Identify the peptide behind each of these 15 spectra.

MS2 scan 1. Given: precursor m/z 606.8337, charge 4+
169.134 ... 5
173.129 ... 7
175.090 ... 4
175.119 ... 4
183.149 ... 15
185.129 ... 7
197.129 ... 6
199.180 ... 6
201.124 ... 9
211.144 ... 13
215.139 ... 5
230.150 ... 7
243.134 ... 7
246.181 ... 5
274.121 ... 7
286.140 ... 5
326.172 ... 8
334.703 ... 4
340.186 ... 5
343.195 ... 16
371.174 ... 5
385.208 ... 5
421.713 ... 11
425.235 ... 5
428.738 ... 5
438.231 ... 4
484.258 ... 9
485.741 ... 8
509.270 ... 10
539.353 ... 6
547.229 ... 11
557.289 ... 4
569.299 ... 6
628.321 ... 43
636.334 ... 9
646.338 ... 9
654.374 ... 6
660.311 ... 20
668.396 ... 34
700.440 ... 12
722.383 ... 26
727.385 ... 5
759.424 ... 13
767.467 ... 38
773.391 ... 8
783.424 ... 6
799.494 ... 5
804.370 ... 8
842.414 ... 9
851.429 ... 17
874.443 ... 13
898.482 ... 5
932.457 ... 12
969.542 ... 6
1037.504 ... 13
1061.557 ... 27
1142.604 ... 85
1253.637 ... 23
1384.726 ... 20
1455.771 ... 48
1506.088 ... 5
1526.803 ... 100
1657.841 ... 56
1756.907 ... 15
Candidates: {"TKIPVEVMAALEPIKDNEEAVK": "confident"}
Monoisotopic mass: 2423.2982 Da
Explained intensity: 61%
Measured neutral mass: 2423.306 Da
Fragment assignments: 246.181 y2; 804.370 y7; 932.457 y8; 1142.604 y10; 636.334 y11²⁺; 1384.726 y12; 1455.771 y13; 1526.803 y14; 1657.841 y15; 1756.907 y16; 230.150 b2; 539.353 b5; 668.396 b6; 334.703 b6²⁺; 767.467 b7; 969.542 b9; 557.289 y5-H2O; 1253.637 y11-H2O; 169.134 PV-CO internal; 183.149 IP-CO internal; 185.129 AL internal; 197.129 PV internal; 211.144 IP internal; 215.139 LE-CO internal; 243.134 LE internal; 274.121 MAA internal; 326.172 PVE internal; 340.186 LEP internal; 385.208 AALE internal; 425.235 PVEV internal

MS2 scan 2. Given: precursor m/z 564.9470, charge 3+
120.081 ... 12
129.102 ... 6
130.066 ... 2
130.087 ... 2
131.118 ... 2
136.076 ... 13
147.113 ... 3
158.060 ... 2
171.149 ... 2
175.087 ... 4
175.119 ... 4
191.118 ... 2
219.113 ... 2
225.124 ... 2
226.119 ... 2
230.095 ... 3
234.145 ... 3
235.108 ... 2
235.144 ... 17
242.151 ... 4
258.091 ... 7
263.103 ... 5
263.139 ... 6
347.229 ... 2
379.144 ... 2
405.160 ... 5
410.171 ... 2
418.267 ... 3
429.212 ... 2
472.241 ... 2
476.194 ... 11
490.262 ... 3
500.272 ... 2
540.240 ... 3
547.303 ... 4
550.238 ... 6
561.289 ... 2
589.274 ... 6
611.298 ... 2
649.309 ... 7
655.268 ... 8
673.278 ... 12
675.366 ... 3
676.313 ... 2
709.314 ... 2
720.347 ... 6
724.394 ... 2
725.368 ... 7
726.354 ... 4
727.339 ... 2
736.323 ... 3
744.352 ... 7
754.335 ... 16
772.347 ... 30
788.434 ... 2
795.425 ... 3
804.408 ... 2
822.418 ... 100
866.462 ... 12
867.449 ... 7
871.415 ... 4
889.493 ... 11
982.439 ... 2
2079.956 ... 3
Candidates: {"EGNKEDVVPC(cam)FALSK": "confident"}
Monoisotopic mass: 1691.8189 Da
Explained intensity: 62%
Measured neutral mass: 1691.819 Da
Fragment assignments: 147.113 y1; 234.145 y2; 347.229 y3; 418.267 y4; 725.368 y6; 822.418 y7; 429.212 b4; 673.278 b6; 772.347 b7; 871.415 b8; 129.102 y1-H2O; 130.087 y1-NH3; 804.408 y7-H2O; 540.240 b5-H2O; 655.268 b6-H2O; 754.335 b7-H2O; 744.352 a7; 191.118 FA-CO internal; 219.113 FA internal; 230.095 PC(cam)-CO internal; 258.091 PC(cam) internal; 379.144 C(cam)FA internal; 405.160 PC(cam)F internal; 472.241 KEDV internal; 476.194 PC(cam)FA internal; 676.313 PC(cam)FALS internal; 120.081 imm. F

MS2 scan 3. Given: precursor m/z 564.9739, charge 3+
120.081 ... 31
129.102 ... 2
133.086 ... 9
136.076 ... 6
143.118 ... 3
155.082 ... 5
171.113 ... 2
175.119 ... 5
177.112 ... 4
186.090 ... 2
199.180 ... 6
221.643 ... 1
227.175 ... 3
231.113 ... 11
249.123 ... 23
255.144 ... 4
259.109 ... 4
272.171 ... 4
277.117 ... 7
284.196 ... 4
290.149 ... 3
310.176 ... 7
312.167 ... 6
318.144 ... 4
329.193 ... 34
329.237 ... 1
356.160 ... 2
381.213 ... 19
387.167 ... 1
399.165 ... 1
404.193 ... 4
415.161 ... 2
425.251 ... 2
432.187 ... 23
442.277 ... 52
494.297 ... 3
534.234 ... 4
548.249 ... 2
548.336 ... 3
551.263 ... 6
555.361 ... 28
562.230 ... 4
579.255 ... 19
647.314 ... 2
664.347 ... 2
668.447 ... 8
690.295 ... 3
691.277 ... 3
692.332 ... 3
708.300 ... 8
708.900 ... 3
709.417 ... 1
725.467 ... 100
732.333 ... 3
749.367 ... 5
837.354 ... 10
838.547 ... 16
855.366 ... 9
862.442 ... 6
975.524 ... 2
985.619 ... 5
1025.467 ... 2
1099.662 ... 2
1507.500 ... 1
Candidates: {"EFPGYNFIGLIIGPR": "confident"}
Monoisotopic mass: 1691.9035 Da
Explained intensity: 80%
Measured neutral mass: 1691.900 Da
Fragment assignments: 175.119 y1; 272.171 y2; 329.193 y3; 442.277 y4; 221.643 y4²⁺; 555.361 y5; 668.447 y6; 725.467 y7; 838.547 y8; 985.619 y9; 1099.662 y10; 708.900 y13²⁺; 277.117 b2; 708.300 b6; 855.366 b7; 1025.467 b9; 255.144 y2-NH3; 312.167 y3-NH3; 425.251 y4-NH3; 259.109 b2-H2O; 356.160 b3-H2O; 690.295 b6-H2O; 691.277 b6-NH3; 837.354 b7-H2O; 249.123 a2; 143.118 IG-CO internal; 155.082 PG internal; 171.113 IG internal; 199.180 LI-CO internal; 227.175 LI internal; 284.196 IGL internal; 318.144 PGY internal; 432.187 PGYN internal; 579.255 PGYNF internal; 120.081 imm. F; 136.076 imm. Y

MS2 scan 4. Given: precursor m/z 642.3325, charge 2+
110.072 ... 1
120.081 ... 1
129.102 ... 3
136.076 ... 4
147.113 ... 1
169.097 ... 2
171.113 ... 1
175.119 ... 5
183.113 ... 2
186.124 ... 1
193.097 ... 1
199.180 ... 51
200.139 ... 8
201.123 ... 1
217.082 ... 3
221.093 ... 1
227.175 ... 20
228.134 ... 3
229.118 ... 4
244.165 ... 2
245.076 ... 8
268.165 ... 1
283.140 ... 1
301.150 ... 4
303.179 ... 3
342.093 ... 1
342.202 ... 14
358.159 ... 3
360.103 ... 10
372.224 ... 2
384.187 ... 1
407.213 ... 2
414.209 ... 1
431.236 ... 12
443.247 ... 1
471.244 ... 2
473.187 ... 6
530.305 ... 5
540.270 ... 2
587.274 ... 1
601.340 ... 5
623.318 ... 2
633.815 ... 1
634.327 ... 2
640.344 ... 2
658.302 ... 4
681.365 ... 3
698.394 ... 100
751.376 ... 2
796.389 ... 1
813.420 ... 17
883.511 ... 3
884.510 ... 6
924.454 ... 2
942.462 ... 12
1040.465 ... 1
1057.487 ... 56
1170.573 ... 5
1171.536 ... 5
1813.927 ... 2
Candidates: {"LLDEDPAVQQR": "confident"}
Monoisotopic mass: 1282.6517 Da
Explained intensity: 86%
Measured neutral mass: 1282.650 Da
Fragment assignments: 175.119 y1; 303.179 y2; 431.236 y3; 530.305 y4; 601.340 y5; 698.394 y6; 813.420 y7; 407.213 y7²⁺; 942.462 y8; 1057.487 y9; 1170.573 y10; 227.175 b2; 342.202 b3; 471.244 b4; 414.209 y3-NH3; 681.365 y6-NH3; 796.389 y7-NH3; 924.454 y8-H2O; 1040.465 y9-NH3; 199.180 a2; 443.247 a4; 633.815 prec-NH3²⁺; 169.097 PA internal; 171.113 AV internal; 200.139 VQ-CO internal; 201.123 LD-CO internal; 217.082 DE-CO internal; 228.134 VQ internal; 229.118 LD internal; 245.076 DE internal; 268.165 PAV internal; 342.093 DED-H2O internal; 358.159 LDE internal; 360.103 DED internal; 473.187 LDED internal

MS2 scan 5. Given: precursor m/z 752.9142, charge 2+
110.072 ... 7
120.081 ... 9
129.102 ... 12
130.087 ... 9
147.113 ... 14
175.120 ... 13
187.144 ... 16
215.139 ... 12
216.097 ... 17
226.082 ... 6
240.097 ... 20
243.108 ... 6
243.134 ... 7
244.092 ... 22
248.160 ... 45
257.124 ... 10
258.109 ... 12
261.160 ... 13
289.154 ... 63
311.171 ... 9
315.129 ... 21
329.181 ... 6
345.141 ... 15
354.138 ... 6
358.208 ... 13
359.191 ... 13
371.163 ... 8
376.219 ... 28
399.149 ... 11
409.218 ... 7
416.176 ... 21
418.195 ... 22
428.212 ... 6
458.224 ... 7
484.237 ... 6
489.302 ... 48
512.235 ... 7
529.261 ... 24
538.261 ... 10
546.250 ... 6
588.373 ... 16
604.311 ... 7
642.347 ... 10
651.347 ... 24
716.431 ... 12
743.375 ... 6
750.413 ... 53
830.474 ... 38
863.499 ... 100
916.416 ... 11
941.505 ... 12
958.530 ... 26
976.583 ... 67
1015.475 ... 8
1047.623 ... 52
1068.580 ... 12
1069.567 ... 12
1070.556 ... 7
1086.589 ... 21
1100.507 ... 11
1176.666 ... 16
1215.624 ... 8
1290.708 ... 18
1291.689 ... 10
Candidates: {"ITNEAIIVIEAYR": "fairly confident"}
Monoisotopic mass: 1503.8297 Da
Explained intensity: 44%
Measured neutral mass: 1503.814 Da
Fragment assignments: 175.120 y1; 409.218 y3; 538.261 y4; 651.347 y5; 750.413 y6; 863.499 y7; 976.583 y8; 1047.623 y9; 1176.666 y10; 1290.708 y11; 215.139 b2; 329.181 b3; 458.224 b4; 529.261 b5; 642.347 b6; 311.171 b3-H2O; 512.235 b5-NH3; 187.144 a2; 315.129 NEA internal; 345.141 TNE internal; 416.176 TNEA internal; 428.212 NEAI internal

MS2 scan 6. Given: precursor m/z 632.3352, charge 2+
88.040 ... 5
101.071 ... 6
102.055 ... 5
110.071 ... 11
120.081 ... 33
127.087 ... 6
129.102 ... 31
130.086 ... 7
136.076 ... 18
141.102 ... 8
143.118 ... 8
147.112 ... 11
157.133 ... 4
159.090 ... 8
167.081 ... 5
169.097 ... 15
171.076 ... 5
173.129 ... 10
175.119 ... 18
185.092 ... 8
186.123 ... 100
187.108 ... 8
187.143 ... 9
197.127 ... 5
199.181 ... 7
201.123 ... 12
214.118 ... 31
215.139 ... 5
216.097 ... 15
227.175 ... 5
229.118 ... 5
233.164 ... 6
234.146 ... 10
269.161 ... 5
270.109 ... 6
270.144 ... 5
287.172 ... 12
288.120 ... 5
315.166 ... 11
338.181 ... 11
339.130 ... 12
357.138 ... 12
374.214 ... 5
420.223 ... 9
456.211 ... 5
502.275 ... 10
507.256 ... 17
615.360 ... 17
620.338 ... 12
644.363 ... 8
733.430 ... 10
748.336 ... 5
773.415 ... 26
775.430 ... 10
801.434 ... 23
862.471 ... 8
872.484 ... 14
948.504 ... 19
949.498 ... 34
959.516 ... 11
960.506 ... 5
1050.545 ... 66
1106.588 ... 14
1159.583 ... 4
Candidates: {"NVTSELLSWSK": "confident"}
Monoisotopic mass: 1262.6507 Da
Explained intensity: 49%
Measured neutral mass: 1262.656 Da
Fragment assignments: 147.112 y1; 234.146 y2; 420.223 y3; 507.256 y4; 620.338 y5; 733.430 y6; 862.471 y7; 949.498 y8; 1050.545 y9; 214.118 b2; 315.166 b3; 129.102 y1-H2O; 130.086 y1-NH3; 186.123 a2; 287.172 a3; 173.129 VT-CO internal; 199.181 LL-CO internal; 201.123 VT internal; 227.175 LL internal; 102.055 imm. E; 159.090 imm. W

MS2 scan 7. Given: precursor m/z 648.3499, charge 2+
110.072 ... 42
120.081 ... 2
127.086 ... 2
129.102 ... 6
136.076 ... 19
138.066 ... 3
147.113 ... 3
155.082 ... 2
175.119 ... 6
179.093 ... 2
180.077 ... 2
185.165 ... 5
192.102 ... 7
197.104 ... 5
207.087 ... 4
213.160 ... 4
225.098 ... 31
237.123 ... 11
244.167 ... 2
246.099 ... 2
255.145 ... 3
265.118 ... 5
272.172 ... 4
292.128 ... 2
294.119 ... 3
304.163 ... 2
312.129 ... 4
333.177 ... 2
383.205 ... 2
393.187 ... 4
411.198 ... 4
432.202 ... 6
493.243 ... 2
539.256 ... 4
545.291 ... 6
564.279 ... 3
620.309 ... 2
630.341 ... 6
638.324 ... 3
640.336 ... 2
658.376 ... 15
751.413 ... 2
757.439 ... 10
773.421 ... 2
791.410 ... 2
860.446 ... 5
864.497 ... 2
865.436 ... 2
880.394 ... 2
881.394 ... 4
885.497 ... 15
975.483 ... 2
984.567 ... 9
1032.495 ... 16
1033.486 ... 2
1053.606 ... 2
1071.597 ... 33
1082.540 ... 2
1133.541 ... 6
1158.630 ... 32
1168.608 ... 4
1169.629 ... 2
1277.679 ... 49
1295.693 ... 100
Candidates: {"HSSVQVLLC(cam)PR": "confident"}
Monoisotopic mass: 1294.6816 Da
Explained intensity: 66%
Measured neutral mass: 1294.685 Da
Fragment assignments: 175.119 y1; 272.172 y2; 432.202 y3; 545.291 y4; 658.376 y5; 757.439 y6; 885.497 y7; 984.567 y8; 1071.597 y9; 1158.630 y10; 225.098 b2; 312.129 b3; 411.198 b4; 539.256 b5; 638.324 b6; 751.413 b7; 864.497 b8; 255.145 y2-NH3; 207.087 b2-H2O; 294.119 b3-H2O; 393.187 b4-H2O; 620.309 b6-H2O; 197.104 a2; 383.205 a4; 1295.693 prec; 185.165 VL-CO internal; 213.160 VL internal; 110.072 imm. H

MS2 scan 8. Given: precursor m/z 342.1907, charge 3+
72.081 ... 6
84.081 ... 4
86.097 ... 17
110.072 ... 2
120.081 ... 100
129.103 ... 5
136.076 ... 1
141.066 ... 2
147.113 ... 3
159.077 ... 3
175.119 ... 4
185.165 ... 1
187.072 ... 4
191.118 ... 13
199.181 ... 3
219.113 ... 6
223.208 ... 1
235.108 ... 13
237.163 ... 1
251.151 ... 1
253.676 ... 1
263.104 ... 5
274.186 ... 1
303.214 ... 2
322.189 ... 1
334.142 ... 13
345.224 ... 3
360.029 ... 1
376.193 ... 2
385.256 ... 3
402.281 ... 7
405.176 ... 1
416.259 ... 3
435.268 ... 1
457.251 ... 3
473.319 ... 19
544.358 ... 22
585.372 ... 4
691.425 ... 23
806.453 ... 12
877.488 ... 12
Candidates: {"FADFAAVRK": "confident"}
Monoisotopic mass: 1023.5502 Da
Explained intensity: 84%
From protein: Phragmoplastin DRP1C (DRP1C, Q8LF21)
Measured neutral mass: 1023.550 Da
Fragment assignments: 147.113 y1; 303.214 y2; 402.281 y3; 473.319 y4; 237.163 y4²⁺; 544.358 y5; 691.425 y6; 806.453 y7; 877.488 y8; 219.113 b2; 334.142 b3; 129.103 y1-H2O; 385.256 y3-NH3; 191.118 a2; 159.077 AD-CO internal; 187.072 AD internal; 235.108 DF-CO internal; 263.104 DF internal; 405.176 ADFA internal; 72.081 imm. V; 84.081 imm. K-NH3; 120.081 imm. F

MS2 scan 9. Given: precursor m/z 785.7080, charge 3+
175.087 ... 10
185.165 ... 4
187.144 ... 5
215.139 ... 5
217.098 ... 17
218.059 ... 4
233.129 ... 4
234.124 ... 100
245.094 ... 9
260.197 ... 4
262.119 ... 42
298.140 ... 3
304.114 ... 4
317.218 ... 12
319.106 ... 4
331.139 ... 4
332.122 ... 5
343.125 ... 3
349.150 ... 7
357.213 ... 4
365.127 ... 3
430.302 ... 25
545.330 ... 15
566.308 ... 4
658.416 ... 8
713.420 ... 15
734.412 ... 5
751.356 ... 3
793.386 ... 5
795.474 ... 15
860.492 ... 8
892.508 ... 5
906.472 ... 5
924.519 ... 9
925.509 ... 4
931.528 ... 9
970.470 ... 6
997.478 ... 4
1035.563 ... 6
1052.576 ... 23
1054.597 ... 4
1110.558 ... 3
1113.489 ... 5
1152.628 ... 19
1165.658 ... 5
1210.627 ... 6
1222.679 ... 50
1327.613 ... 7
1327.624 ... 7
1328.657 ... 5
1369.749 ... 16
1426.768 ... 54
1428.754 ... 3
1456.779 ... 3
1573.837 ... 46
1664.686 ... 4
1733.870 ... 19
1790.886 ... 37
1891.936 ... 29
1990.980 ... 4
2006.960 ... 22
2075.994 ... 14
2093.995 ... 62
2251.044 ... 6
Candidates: {"NFSDTGC(cam)FGFGIQEHIDLGIK": "confident"}
Monoisotopic mass: 2354.1001 Da
Explained intensity: 75%
Measured neutral mass: 2354.102 Da
Fragment assignments: 260.197 y2; 317.218 y3; 430.302 y4; 545.330 y5; 658.416 y6; 795.474 y7; 924.519 y8; 1052.576 y9; 1165.658 y10; 1222.679 y11; 1369.749 y12; 1426.768 y13; 1573.837 y14; 1733.870 y15; 1790.886 y16; 1891.936 y17; 2006.960 y18; 2093.995 y19; 262.119 b2; 349.150 b3; 2075.994 y19-H2O; 245.094 b2-NH3; 331.139 b3-H2O; 332.122 b3-NH3; 234.124 a2; 218.059 GC(cam) internal; 304.114 SDT internal; 319.106 TGC(cam) internal; 365.127 GC(cam)F internal

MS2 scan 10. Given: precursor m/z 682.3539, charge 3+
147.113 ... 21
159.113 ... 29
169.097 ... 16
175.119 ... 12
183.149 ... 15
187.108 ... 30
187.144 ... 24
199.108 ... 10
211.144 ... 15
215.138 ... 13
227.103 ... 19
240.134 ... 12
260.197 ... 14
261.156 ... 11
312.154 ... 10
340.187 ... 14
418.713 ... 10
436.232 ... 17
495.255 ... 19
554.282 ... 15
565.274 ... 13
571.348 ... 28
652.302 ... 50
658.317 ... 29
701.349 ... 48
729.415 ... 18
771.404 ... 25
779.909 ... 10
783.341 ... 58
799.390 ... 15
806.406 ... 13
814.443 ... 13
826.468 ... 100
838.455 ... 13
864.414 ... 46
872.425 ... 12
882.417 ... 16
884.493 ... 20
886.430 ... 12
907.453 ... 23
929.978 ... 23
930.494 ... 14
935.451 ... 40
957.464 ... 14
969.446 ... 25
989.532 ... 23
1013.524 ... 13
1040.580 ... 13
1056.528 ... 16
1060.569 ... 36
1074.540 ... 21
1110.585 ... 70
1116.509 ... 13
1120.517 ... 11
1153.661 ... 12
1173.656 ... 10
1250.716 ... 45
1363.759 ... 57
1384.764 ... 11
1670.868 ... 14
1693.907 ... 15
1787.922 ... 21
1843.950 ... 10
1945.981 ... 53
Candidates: {"VSAC(cam)GIFHIAYPSAPDVLK": "confident"}
Monoisotopic mass: 2044.0452 Da
Explained intensity: 32%
Measured neutral mass: 2044.040 Da
Fragment assignments: 147.113 y1; 260.197 y2; 571.348 y5; 729.415 y7; 826.468 y8; 989.532 y9; 1060.569 y10; 1173.656 y11; 814.443 y15²⁺; 1787.922 y16; 929.978 y17²⁺; 1945.981 y18; 187.108 b2; 1056.528 b10; 169.097 b2-H2O; 240.134 b3-H2O; 159.113 a2; 312.154 PDV internal

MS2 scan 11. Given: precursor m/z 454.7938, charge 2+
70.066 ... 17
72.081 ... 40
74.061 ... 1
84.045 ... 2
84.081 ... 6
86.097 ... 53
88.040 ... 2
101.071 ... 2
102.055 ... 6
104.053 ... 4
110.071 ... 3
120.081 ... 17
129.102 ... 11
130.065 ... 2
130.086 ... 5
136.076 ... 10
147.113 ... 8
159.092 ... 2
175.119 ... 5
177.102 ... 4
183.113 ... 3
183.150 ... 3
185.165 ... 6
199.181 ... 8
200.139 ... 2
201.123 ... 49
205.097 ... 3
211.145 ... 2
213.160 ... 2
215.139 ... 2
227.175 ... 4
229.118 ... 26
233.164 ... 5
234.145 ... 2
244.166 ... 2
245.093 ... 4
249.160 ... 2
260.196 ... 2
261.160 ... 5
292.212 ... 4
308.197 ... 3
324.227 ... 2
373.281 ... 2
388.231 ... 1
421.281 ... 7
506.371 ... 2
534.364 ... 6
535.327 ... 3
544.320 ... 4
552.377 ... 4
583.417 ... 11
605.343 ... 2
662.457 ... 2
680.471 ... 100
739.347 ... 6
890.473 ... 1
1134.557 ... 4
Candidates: {"VEPPILLK": "confident"}
Monoisotopic mass: 907.5743 Da
Explained intensity: 76%
Measured neutral mass: 907.573 Da
Fragment assignments: 147.113 y1; 260.196 y2; 373.281 y3; 583.417 y5; 292.212 y5²⁺; 680.471 y6; 229.118 b2; 129.102 y1-H2O; 130.086 y1-NH3; 201.123 a2; 183.150 PI-CO internal; 199.181 IL-CO internal; 211.145 PI internal; 227.175 IL internal; 308.197 PPI internal; 324.227 PIL internal; 421.281 PPIL internal; 534.364 PPILL internal; 70.066 imm. P; 72.081 imm. V; 84.045 imm. E-H2O; 84.081 imm. K-NH3; 86.097 imm. L/I; 102.055 imm. E

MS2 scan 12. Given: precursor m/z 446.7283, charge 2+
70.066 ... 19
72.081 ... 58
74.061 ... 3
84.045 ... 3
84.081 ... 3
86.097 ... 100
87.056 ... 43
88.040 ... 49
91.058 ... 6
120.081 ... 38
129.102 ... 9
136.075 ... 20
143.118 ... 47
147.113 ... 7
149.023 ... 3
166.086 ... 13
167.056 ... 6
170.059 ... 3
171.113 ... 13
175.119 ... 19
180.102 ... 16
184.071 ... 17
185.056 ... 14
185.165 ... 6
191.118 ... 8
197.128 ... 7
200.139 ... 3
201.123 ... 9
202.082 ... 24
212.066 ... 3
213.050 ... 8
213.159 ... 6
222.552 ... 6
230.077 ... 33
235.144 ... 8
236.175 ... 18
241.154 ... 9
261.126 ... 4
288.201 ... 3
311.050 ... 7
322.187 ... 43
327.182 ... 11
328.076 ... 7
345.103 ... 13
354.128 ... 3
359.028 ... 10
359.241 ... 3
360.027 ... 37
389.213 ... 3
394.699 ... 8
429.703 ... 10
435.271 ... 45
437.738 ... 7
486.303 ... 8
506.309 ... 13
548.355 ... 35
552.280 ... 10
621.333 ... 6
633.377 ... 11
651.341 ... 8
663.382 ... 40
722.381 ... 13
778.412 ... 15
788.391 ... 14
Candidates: {"NDDLIRF": "confident"}
Monoisotopic mass: 891.4450 Da
Explained intensity: 49%
Measured neutral mass: 891.442 Da
Fragment assignments: 166.086 y1; 322.187 y2; 435.271 y3; 548.355 y4; 663.382 y5; 778.412 y6; 230.077 b2; 345.103 b3; 212.066 b2-H2O; 213.050 b2-NH3; 328.076 b3-NH3; 87.056 a1; 202.082 a2; 86.097 imm. L/I; 88.040 imm. D; 120.081 imm. F

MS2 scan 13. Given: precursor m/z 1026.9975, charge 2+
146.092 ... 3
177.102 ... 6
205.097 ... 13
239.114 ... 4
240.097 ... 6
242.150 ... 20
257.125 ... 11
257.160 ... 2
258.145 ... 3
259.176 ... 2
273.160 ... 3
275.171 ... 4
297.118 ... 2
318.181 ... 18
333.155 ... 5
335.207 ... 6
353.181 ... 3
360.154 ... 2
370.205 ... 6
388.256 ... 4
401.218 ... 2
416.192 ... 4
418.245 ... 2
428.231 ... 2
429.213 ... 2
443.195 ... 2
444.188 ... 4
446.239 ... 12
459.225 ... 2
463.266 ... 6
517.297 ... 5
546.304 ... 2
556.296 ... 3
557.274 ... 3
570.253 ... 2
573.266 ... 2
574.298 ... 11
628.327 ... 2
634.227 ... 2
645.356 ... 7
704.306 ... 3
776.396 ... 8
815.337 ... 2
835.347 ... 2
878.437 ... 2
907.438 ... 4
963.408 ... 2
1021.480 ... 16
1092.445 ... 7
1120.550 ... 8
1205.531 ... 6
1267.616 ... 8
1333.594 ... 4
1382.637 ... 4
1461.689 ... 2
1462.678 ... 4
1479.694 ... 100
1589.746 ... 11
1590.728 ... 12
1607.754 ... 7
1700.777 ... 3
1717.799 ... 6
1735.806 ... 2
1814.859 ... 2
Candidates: {"GFLQQPDFVNMMQEIQK": "confident"}
Monoisotopic mass: 2051.9809 Da
Explained intensity: 78%
Measured neutral mass: 2051.980 Da
Fragment assignments: 275.171 y2; 388.256 y3; 517.297 y4; 645.356 y5; 776.396 y6; 907.438 y7; 1021.480 y8; 1120.550 y9; 1267.616 y10; 1382.637 y11; 1479.694 y12; 1607.754 y13; 1735.806 y14; 205.097 b2; 318.181 b3; 446.239 b4; 574.298 b5; 257.160 y2-H2O; 258.145 y2-NH3; 628.327 y5-NH3; 1461.689 y12-H2O; 1462.678 y12-NH3; 1589.746 y13-H2O; 1590.728 y13-NH3; 1717.799 y14-H2O; 428.231 b4-H2O; 429.213 b4-NH3; 557.274 b5-NH3; 177.102 a2; 418.245 a4; 546.304 a5; 242.150 LQ internal; 257.125 QQ internal; 360.154 PDF internal; 459.225 PDFV internal; 573.266 PDFVN internal; 704.306 PDFVNM internal

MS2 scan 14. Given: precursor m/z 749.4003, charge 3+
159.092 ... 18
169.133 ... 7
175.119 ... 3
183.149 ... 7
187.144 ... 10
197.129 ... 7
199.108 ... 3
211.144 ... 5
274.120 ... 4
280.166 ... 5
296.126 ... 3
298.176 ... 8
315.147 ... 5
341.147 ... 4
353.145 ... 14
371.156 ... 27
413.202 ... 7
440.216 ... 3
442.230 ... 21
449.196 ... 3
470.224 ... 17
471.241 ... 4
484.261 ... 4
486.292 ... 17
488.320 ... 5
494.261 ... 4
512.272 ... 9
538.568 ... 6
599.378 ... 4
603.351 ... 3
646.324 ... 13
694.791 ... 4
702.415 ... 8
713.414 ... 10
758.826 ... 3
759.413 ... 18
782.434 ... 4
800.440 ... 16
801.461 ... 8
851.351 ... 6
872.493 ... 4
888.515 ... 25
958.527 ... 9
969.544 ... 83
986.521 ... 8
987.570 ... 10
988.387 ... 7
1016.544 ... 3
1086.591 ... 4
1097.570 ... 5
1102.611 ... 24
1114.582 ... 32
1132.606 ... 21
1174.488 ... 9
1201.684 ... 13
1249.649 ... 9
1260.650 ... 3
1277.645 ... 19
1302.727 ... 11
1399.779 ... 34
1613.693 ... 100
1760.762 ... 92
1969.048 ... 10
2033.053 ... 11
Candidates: {"FRVPVNSWQYPIIC(cam)PIEK": "confident"}
Monoisotopic mass: 2245.1718 Da
Explained intensity: 33%
Measured neutral mass: 2245.179 Da
Fragment assignments: 486.292 y4; 646.324 y5; 759.413 y6; 872.493 y7; 969.544 y8; 1132.606 y9; 713.414 b6; 800.440 b7; 986.521 b8; 1114.582 b9; 1277.645 b10; 782.434 b7-H2O; 958.527 a8; 1086.591 a9; 1249.649 a10; 484.261 PIIC(cam) internal; 159.092 imm. W

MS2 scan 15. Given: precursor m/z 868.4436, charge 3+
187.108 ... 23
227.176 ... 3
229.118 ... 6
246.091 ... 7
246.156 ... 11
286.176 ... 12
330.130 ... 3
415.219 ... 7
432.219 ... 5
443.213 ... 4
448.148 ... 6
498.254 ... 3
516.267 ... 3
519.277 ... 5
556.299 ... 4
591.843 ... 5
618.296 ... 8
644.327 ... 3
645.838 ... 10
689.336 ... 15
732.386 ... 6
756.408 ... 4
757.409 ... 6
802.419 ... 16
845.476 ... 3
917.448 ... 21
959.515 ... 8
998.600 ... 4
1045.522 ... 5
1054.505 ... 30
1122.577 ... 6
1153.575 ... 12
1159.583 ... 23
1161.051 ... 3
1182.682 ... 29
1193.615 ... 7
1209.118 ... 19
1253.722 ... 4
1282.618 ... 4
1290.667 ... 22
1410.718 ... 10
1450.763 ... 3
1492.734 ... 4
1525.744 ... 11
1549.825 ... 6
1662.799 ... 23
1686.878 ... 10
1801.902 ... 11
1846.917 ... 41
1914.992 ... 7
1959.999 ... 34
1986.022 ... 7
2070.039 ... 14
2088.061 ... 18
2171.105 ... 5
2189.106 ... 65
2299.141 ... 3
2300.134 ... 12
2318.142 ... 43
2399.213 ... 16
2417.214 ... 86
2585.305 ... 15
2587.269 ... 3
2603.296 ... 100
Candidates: {"SVVETQLIAHDKEVHDIAWGEAR": "confident"}
Monoisotopic mass: 2602.3140 Da
Explained intensity: 72%
Measured neutral mass: 2602.309 Da
Fragment assignments: 246.156 y2; 432.219 y4; 618.296 y5; 689.336 y6; 802.419 y7; 917.448 y8; 1054.505 y9; 1153.575 y10; 1282.618 y11; 1410.718 y12; 1525.744 y13; 1662.799 y14; 1846.917 y16; 1959.999 y17; 2088.061 y18; 2189.106 y19; 2318.142 y20; 1159.583 y20²⁺; 2417.214 y21; 1209.118 y21²⁺; 187.108 b2; 286.176 b3; 415.219 b4; 516.267 b5; 644.327 b6; 757.409 b7; 1193.615 b11; 1450.763 b13; 1549.825 b14; 1686.878 b15; 1801.902 b16; 1914.992 b17; 1986.022 b18; 2070.039 y18-H2O; 2171.105 y19-H2O; 2300.134 y20-H2O; 2399.213 y21-H2O; 498.254 b5-H2O; 227.176 LI internal; 229.118 VE internal

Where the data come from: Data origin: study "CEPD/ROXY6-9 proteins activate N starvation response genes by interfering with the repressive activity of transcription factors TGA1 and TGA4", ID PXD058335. The sample under study is from Arabidopsis thaliana. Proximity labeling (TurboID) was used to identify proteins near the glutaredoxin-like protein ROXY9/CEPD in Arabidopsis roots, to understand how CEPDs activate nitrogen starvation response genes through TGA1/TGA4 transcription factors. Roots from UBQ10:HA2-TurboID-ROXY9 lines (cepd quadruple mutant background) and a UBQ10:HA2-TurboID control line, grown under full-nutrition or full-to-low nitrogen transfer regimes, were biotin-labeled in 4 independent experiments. The peptides come from proteins digested with trypsin. Measurements were performed with Q Exactive HF as the instrument. Processing: isotope clusters collapsed and converted to charge 1; other peaks left as measured.